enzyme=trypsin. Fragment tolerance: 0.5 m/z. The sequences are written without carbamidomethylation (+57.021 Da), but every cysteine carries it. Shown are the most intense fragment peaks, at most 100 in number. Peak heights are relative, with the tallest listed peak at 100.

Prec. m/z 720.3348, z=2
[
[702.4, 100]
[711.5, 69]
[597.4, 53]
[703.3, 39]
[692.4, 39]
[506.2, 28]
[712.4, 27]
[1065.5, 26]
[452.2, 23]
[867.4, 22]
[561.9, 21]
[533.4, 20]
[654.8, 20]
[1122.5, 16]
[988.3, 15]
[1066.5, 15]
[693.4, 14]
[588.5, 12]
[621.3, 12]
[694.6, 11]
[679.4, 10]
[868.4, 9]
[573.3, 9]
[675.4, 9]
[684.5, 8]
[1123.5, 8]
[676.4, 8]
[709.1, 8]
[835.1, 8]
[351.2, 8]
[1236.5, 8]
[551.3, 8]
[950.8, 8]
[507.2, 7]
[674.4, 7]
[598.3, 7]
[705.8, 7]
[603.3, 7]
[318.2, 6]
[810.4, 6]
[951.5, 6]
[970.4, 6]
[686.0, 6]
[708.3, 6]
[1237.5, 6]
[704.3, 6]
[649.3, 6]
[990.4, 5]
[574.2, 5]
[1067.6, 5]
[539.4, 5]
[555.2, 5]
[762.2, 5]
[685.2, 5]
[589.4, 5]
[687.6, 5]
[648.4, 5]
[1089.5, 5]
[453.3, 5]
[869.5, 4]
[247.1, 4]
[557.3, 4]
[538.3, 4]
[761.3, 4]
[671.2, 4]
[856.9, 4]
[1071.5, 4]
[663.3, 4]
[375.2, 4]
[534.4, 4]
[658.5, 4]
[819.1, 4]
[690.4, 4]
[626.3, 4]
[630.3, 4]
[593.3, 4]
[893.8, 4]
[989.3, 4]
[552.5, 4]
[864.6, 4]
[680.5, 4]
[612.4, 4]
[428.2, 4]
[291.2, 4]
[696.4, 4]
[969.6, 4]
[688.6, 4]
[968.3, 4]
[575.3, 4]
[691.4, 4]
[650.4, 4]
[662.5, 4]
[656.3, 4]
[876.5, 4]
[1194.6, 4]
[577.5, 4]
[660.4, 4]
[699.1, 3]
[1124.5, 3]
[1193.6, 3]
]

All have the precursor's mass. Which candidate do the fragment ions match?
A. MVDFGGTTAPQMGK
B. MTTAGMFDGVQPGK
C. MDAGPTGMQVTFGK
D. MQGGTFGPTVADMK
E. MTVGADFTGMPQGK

Best fit: C
Matched b and y ions: 3 for A, 3 for B, 23 for C, 7 for D and 4 for E.

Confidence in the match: 99%
Peak identities:
247.1	b2+
318.2	b3+
351.2	y3+
375.2	b4+
452.2	y4+
453.3	y4+ M+1
533.4	y10++ or y5-H2O+
551.3	y5+
555.2	b6-H2O+
561.9	y11++
573.3	b6+
588.5	y12-H2O++
597.4	y12++
630.3	b7+
654.8	y13++
679.4	y6+
680.5	y6+ M+1
711.5	p-H2O++
761.3	b8+
810.4	y7+
867.4	y8+
868.4	y8+ M+1
951.5	y9-NH3+
970.4	b10-H2O+
988.3	b10+
989.3	b10+ M+1
1065.5	y10+
1066.5	y10+ M+1
1071.5	b11-H2O+
1089.5	b11+
1122.5	y11+
1123.5	y11+ M+1
1193.6	y12+
1236.5	b12+
1237.5	b12+ M+1